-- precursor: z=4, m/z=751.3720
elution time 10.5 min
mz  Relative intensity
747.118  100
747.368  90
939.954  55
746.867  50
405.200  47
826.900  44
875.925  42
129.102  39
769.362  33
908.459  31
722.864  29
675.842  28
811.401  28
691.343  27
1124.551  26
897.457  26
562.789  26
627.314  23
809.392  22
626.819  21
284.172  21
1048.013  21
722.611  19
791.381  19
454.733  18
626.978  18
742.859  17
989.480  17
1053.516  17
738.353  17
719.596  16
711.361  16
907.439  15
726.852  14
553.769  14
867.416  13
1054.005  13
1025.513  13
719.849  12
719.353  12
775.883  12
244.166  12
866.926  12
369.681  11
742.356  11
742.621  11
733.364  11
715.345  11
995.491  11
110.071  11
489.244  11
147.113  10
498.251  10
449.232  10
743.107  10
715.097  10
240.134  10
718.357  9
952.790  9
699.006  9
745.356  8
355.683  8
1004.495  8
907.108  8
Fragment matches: 147.113 -> y1, 284.172 -> y2, 769.362 -> y6, 897.457 -> y7, 449.232 -> y7++, 1025.513 -> y8, 562.789 -> y9++, 627.314 -> y10++, 675.842 -> y11++, 711.361 -> y12++, 775.883 -> y13++, 811.401 -> y14++, 875.925 -> y15++, 1004.495 -> y17++, 1048.013 -> y18++, 699.006 -> y18+++, 722.611 -> y25++++, 738.353 -> b6, 369.681 -> b6++, 809.392 -> b7, 405.200 -> b7++, 908.459 -> b8, 454.733 -> b8++, 995.491 -> b9, 498.251 -> b9++, 626.819 -> b11++, 691.343 -> b12++, 726.852 -> b13++, 791.381 -> b14++, 826.900 -> b15++, 939.954 -> b17++, 989.480 -> b18++, 1053.516 -> b19++, 907.108 -> b24+++, 952.790 -> b25+++, 129.102 -> y1-H2O, 867.416 -> y15-NH3++, 489.244 -> b9-H2O++, 553.769 -> b10-H2O++, 746.867 -> precursor-H2O++++, 747.118 -> precursor-NH3++++, 110.071 -> imm(H), 722.864 -> y25++++ 13C, 747.368 -> precursor-NH3++++ 13C, 907.439 -> b24+++ 13C
Top hit: DREHSIAVSEKEAEAPEVQKNNQEHK
P(correct): 99%
Chemical formula: C124H200N40O47
Mass error: +3.3 ppm
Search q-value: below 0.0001
Source protein: NYN domain-containing protein (MMP1050, Q6LYE1)
Taxon: Methanococcus maripaludis
Residues whose order the peaks leave open: R2-I6, E10-K11, N21-E24

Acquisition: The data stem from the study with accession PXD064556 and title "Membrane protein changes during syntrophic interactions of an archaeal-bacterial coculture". Organisms in this study: Nitratidesulfovibrio vulgaris str. Hildenborough and Methanococcus maripaludis S2. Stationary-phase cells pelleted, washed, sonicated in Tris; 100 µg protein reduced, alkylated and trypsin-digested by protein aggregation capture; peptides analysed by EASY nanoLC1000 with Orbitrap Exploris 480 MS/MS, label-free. Sample conditions: treatment: monoculture; material: whole cells; medium: CCMA medium, anaerobic, 37 °C; time: stationary phase. Digest: trypsin. MS/MS on Orbitrap Exploris 480, fragmentation by HCD.